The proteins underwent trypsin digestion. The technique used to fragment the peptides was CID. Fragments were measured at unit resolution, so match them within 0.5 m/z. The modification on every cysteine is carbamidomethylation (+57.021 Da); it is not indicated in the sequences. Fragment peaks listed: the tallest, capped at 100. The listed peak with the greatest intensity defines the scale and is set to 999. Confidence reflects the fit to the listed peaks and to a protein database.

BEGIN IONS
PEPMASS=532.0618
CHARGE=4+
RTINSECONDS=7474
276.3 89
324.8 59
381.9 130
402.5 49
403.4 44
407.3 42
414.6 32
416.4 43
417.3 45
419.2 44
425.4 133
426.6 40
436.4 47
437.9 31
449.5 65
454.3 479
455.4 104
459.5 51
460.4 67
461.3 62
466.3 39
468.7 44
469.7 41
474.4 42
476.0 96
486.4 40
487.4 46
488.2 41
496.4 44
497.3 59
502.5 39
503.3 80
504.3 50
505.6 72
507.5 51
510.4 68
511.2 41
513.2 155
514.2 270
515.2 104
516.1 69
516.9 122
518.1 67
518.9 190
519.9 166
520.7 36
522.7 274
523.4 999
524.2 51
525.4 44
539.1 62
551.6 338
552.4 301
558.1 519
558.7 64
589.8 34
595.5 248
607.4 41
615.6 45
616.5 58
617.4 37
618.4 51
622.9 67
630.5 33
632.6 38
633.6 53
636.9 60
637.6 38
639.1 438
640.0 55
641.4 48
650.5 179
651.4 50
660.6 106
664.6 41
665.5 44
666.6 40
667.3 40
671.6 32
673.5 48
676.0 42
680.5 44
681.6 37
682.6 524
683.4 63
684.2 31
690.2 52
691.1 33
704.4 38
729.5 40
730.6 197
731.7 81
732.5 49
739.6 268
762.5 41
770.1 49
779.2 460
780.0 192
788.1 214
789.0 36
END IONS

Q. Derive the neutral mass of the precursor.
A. 2124.218 Da; that is (m/z − 1.00728) times 4.

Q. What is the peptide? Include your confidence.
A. KPDIPPNSSIAYIIELVKK - very high, 99%

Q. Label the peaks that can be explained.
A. 276.3 is b5^2+ | 381.9 is b7^2+ | 425.4 is b8^2+ | 454.3 is b4 | 455.4 is b4 isotope | 487.4 is y4 | 503.3 is y8^2+ | 558.1 is y15^3+ | 595.5 is y10^2+ | 616.5 is y5 | 639.1 is y11^2+ | 660.6 is b18^3+ or y18-H2O^3+ | 682.6 is y12^2+ | 729.5 is y6 | 730.6 is y13-H2O^2+ | 739.6 is y13^2+ | 762.5 is b7 | 788.1 is y14^2+

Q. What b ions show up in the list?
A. b4, b5, b7 and b8.

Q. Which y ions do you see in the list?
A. y4, y5, y6, y8, y10, y11, y12, y13, y14 and y15.

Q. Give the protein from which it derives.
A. peptidylprolyl isomerase (A0A8W8I0U9), residues 277 to 295 (other genes whose proteins hold it: 4).